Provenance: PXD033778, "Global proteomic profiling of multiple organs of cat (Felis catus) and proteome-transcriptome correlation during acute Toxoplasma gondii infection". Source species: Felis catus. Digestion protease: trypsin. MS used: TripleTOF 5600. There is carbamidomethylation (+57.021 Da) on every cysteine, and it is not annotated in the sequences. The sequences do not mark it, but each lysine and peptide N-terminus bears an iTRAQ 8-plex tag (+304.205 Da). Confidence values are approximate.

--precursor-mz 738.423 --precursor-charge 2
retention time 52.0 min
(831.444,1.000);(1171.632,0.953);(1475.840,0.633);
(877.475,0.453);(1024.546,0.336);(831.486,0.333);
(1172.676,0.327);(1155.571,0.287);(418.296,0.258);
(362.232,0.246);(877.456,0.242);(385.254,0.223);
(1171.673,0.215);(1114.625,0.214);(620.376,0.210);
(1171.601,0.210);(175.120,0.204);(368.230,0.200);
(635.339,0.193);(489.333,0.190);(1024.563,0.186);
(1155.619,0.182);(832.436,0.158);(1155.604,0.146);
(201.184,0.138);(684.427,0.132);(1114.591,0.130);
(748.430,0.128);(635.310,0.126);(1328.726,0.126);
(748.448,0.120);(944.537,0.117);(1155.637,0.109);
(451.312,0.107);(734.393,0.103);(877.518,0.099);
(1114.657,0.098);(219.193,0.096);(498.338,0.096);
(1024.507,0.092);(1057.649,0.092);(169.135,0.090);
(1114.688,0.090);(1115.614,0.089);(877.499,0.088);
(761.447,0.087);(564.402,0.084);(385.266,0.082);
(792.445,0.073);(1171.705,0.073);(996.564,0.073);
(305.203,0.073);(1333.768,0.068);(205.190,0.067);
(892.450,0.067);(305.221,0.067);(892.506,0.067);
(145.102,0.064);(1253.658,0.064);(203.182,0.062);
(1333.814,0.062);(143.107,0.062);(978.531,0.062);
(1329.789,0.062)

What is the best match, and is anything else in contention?
1. GPWFWIPLR (confidence 0.99)

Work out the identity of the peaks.
175.12 [y1], 362.23 [b1], 368.23 [y3-17], 385.25 [y3], 498.34 [y4], 684.43 [y5], 792.45 [b4], 831.49 [y6], 978.53 [b5], 1114.63 [y8]